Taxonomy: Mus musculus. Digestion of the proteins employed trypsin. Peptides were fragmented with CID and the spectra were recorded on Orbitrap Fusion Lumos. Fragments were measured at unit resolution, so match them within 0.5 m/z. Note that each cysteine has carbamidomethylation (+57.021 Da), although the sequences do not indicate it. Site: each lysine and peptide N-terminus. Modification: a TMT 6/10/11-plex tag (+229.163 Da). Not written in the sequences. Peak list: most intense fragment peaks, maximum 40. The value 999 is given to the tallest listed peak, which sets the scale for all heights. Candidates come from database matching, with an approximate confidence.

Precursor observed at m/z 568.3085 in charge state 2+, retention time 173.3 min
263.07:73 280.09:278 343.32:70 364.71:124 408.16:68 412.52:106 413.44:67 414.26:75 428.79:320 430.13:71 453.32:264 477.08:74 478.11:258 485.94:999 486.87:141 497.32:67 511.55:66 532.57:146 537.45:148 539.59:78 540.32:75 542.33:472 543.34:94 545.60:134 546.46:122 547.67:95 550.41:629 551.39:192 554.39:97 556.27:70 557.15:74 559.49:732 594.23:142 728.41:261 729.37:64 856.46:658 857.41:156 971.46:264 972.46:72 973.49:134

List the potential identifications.
IAQWQNF - 0.99

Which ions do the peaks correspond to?
263.07 [y2-17]; 280.09 [y2]; 343.32 [b1]; 408.16 [y3]; 414.26 [b2]; 542.33 [b3]; 543.34 [b3 isotope]; 559.49 [precursor-18^2]; 594.23 [y4]; 728.41 [b4]; 729.37 [b4 isotope]; 856.46 [b5]; 857.41 [b5 isotope]

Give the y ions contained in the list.
y2, y3 and y4.

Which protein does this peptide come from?
Alpha-2-macroglobulin-P (A2m, Q6GQT1), residues 181 to 187.

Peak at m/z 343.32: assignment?
m/z 343.32 is assigned as b1, that is, the first residue (I), charge 1+.

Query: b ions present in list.
b1, b2, b3, b4 and b5.